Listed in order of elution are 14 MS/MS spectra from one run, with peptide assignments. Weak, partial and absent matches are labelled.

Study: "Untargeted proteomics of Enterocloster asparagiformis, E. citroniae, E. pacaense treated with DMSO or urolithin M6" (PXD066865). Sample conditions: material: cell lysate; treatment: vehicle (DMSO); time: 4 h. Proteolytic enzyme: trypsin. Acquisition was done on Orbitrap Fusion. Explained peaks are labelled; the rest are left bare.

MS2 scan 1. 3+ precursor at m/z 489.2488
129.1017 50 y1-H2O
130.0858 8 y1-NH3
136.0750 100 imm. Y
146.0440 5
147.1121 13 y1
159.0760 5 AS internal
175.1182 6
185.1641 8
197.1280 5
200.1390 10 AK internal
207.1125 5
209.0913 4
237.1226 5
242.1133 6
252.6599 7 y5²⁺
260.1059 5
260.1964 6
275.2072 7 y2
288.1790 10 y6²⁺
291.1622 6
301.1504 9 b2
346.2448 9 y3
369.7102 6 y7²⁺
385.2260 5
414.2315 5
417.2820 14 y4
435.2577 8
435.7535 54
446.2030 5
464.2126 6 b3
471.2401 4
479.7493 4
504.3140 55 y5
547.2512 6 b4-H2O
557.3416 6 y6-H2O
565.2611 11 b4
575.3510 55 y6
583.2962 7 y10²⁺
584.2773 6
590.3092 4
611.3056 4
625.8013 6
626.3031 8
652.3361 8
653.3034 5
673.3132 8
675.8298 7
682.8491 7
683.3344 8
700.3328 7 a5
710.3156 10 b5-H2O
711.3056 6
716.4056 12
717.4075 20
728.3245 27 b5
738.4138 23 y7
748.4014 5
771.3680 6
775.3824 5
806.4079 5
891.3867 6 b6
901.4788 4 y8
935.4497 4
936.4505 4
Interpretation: NK(+58.01)YTYYASAAKK
Confidence in the match: likely

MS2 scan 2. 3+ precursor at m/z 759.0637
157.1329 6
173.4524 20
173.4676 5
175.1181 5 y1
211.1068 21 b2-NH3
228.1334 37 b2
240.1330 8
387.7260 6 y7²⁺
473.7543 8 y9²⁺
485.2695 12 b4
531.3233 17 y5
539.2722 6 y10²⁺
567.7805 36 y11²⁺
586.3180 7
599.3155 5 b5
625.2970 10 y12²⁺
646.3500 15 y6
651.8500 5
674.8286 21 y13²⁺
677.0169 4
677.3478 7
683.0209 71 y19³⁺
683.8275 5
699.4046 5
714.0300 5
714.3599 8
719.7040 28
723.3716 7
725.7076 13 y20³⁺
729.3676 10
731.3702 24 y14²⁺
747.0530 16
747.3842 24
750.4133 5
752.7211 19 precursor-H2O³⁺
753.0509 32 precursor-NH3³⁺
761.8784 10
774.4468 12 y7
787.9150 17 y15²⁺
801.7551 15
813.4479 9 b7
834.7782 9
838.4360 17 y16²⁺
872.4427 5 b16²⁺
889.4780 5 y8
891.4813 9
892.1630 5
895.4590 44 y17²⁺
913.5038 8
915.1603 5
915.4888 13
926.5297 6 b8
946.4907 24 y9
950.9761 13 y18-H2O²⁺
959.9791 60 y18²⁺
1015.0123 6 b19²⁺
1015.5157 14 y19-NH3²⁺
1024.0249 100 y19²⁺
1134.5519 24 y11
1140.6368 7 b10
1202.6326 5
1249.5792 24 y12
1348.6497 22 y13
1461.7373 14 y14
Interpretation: VQKENTIIVDGMGDKDTIAAR isolated at M+1
Confidence in the match: confident
Share of listed intensity explained: 75%
Cleavages seen: 18 of 20

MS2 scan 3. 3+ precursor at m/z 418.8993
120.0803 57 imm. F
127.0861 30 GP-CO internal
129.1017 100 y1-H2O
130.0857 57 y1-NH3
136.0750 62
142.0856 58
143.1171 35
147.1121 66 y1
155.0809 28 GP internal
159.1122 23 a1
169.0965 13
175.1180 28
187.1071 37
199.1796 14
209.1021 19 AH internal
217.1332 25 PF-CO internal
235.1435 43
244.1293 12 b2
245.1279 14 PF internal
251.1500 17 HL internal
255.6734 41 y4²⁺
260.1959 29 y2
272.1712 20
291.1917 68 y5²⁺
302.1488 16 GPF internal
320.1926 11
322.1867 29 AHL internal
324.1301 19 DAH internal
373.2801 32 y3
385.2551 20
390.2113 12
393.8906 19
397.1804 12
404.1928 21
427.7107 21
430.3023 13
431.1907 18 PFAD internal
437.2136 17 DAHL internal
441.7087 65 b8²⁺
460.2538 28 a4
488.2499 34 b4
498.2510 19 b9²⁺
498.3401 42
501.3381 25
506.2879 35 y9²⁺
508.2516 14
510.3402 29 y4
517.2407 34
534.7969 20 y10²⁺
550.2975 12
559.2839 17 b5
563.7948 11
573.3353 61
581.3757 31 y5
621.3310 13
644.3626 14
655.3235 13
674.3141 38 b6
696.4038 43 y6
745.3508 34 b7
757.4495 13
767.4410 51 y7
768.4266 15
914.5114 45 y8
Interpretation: K(+58.01)GPFADAHLLK
Confidence in the match: likely

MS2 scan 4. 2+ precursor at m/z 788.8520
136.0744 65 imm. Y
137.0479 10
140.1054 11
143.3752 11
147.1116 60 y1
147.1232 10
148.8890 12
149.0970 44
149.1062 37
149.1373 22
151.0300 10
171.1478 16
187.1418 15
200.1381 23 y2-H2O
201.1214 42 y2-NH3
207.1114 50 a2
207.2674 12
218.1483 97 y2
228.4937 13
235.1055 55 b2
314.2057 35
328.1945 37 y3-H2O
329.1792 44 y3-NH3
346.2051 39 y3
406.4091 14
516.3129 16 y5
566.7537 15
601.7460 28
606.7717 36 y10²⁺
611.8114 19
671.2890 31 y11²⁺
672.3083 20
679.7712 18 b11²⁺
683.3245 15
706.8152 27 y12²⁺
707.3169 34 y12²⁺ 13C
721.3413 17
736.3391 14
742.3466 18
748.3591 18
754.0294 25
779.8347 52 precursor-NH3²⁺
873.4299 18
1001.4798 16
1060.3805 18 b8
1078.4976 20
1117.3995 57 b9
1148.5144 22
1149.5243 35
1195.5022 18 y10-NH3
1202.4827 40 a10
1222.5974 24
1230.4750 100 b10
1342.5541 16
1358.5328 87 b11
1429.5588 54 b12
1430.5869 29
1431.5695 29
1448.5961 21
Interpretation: YAEC[+58.0055]ARFC[+58.0055]GIQAK isolated at M+1
Confidence in the match: probable

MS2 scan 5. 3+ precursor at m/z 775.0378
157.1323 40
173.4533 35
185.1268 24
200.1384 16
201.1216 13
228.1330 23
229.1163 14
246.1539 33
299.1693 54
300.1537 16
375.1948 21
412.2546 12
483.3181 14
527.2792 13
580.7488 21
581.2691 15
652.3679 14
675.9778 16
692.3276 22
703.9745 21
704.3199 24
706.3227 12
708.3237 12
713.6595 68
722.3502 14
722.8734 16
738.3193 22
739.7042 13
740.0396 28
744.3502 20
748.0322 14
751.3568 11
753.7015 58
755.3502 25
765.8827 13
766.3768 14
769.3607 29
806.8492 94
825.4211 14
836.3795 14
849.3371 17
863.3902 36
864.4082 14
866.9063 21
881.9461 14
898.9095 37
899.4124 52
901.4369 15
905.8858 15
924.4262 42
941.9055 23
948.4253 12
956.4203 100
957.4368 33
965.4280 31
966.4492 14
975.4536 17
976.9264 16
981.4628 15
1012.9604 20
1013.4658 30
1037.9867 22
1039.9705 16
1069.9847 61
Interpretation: no reliable match

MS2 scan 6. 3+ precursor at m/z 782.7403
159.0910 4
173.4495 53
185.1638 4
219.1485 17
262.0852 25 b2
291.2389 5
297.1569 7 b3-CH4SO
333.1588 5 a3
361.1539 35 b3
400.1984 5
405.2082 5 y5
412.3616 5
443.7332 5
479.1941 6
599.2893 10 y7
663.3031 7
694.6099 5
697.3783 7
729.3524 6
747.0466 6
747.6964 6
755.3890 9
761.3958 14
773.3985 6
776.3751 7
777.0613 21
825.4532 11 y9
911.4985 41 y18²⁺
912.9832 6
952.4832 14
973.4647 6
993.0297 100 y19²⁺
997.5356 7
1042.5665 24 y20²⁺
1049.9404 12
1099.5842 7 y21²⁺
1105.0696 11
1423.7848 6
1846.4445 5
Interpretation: M(+15.99)NVYGTEQIRNVVLLGHGGSGK isolated at M+1
Confidence in the match: probable
Share of listed intensity explained: 50%
Cleavages seen: 7 of 21
Protein: Putative translation elongation factor G (CLOSTASPAR_05682, C0D8T3)

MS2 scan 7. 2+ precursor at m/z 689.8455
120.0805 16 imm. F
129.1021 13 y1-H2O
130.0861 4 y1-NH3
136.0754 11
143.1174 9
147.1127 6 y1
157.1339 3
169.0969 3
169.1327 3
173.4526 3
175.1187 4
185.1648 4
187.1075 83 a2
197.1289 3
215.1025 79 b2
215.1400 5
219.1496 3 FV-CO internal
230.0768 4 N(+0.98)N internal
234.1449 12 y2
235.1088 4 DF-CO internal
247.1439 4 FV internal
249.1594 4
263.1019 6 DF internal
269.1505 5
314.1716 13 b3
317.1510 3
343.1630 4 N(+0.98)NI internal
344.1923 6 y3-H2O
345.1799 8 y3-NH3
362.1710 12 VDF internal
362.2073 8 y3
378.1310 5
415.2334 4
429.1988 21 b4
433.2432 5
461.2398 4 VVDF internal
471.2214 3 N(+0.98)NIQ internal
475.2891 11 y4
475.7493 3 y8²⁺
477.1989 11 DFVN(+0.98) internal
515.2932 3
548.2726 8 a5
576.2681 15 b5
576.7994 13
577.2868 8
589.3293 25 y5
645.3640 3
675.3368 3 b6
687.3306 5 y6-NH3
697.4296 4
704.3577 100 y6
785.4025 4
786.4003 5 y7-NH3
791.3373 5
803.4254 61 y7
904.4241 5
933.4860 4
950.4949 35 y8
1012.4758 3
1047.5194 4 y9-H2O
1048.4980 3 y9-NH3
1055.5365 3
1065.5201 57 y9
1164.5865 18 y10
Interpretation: DVVDFVN(+0.98)NIQSK
Confidence in the match: probable
Other contenders: DVVDFVNN(+0.98)IQSK [unlikely]
The peaks do not settle the modification site.
Share of listed intensity explained: 84%
Cleavages seen: 10 of 11
Protein: Pyruvate:ferredoxin oxidoreductase (nifJ, A0A3E2VL12)

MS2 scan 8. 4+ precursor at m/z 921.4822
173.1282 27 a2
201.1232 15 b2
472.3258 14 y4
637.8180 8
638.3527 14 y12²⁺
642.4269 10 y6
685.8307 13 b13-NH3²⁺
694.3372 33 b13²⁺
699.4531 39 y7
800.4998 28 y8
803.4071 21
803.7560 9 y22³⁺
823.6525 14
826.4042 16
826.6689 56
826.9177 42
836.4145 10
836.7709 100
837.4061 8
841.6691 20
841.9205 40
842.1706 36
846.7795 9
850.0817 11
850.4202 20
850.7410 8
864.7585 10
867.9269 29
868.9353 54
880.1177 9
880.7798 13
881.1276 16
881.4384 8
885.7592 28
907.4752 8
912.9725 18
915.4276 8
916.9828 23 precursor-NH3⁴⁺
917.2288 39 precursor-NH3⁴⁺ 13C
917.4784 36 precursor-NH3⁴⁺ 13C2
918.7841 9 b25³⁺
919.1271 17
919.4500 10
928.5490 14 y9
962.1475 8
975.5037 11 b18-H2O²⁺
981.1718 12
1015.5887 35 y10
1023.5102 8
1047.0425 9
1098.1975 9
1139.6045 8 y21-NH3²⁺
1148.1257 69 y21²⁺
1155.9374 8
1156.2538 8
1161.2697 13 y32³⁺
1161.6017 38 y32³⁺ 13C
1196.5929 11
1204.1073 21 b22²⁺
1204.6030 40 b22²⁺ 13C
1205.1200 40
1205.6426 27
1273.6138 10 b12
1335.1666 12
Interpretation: TVGENIKGC[+58.0055]ANKNPDVIRPVENPYSQTGGIAILR isolated at M+1
Confidence in the match: probable
Protein: Dihydroxy-acid dehydratase (ilvD, C0CZM5)

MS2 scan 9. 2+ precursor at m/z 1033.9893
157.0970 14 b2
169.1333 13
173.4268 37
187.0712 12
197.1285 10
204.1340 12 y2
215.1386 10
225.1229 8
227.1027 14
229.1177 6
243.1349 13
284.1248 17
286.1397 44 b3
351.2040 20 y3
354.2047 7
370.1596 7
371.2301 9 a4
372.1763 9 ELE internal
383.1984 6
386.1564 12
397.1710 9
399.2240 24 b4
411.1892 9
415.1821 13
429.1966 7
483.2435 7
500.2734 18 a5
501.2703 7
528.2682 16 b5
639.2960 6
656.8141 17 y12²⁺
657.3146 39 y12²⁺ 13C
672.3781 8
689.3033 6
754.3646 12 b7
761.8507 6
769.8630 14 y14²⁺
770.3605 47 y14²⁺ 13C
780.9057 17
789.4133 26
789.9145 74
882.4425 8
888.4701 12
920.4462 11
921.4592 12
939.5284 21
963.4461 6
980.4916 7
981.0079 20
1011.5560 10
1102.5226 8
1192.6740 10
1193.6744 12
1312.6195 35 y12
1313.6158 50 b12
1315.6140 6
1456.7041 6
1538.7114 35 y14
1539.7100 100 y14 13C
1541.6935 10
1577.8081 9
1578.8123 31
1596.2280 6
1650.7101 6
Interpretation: GVELEPEPNGYQESSVFGK isolated at M+1
Confidence in the match: probable
Share of listed intensity explained: 47%
Cleavages seen: 8 of 18
Protein: 4Fe-4S binding domain protein (CLOSTASPAR_04943, C0D6P5)

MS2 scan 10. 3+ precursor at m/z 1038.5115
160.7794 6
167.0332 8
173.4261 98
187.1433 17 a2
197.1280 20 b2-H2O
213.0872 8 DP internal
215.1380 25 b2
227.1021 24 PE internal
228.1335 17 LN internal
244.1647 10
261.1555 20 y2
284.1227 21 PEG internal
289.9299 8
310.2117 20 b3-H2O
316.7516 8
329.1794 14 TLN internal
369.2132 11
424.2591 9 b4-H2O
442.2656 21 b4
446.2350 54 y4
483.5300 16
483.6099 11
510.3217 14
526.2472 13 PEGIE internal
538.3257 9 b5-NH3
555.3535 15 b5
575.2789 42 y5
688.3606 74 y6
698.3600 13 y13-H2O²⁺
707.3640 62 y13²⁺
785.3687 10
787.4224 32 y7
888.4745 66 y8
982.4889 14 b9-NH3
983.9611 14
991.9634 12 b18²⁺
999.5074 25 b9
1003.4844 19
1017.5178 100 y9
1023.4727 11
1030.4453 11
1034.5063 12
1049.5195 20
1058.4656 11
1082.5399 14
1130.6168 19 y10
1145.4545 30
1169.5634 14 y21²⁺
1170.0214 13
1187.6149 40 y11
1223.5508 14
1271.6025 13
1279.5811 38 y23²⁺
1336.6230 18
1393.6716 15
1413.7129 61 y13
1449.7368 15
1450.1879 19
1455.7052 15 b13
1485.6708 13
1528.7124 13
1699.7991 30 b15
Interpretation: LTLNLGYSHPVEMEDPEGIETVLEGQNK isolated at M+1
Confidence in the match: confident
Share of listed intensity explained: 67%
Cleavages seen: 16 of 27

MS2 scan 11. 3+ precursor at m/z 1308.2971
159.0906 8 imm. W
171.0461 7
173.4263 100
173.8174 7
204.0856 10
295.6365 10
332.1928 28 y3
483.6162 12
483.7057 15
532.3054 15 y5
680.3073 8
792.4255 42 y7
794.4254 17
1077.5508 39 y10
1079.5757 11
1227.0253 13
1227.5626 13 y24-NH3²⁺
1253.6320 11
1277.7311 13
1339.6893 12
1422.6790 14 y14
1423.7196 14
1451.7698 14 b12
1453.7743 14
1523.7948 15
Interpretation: LITQLFGDRMYIANATGC[+58.0055]SSIWGNSSPSTPYTVNAK isolated at M+1
Confidence in the match: possible

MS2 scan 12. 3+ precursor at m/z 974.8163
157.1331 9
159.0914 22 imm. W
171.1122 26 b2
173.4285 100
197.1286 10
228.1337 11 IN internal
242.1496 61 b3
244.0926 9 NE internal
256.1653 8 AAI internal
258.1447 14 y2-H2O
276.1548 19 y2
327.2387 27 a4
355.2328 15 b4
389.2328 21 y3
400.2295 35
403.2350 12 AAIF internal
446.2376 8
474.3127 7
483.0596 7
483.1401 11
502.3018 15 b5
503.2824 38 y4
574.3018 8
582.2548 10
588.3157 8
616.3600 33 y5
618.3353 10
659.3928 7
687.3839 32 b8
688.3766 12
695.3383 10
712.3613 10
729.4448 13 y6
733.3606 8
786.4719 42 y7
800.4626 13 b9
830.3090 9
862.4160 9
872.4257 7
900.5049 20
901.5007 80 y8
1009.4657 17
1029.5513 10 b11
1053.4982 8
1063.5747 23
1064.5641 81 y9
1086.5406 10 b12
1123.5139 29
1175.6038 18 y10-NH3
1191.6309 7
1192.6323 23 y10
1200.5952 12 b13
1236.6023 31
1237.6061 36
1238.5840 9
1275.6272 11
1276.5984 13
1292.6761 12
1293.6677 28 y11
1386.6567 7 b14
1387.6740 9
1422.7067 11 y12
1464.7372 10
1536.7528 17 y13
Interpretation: VAAIFGGAINDGNWNETQYN(+0.98)GLLNIEK
Confidence in the match: confident
Share of listed intensity explained: 58%
Cleavages seen: 21 of 26
Protein: Basic membrane protein (CLOSTASPAR_02179, C0CYV2)

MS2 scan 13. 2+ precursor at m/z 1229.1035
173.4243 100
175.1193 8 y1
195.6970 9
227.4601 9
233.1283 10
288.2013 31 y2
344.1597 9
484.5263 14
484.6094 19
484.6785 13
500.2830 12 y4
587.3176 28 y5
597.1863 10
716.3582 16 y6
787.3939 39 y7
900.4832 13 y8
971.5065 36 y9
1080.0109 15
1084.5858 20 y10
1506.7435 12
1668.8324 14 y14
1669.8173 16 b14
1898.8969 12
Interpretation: ALNPYTQYEEYIALAESPDIR isolated at M+1
Confidence in the match: possible
Other contenders: ALNPYTQYEEYIALAESPDLR isolated at M+1 [possible]
I/L variants: identical fragment masses.

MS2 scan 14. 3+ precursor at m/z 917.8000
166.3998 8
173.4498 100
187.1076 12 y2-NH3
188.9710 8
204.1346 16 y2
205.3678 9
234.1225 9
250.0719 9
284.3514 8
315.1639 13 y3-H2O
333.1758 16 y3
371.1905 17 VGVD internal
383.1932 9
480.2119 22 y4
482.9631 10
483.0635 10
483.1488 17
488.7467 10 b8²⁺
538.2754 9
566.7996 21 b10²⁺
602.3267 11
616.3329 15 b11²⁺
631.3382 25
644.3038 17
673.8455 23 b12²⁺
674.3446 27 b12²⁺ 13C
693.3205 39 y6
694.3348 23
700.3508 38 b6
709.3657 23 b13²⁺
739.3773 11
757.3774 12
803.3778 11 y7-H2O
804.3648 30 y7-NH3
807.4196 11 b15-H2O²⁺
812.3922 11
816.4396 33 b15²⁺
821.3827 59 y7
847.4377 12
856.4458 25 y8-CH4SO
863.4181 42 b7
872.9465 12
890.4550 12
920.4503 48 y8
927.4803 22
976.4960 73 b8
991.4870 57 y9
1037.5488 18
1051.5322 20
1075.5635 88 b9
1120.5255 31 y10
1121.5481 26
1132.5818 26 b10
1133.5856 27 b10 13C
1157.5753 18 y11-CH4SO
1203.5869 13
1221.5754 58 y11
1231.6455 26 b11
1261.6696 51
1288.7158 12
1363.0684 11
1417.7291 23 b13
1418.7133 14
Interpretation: K(+58.01)VGEDIYIVGVDALTEAVQNVM(+15.99)EGK
Confidence in the match: likely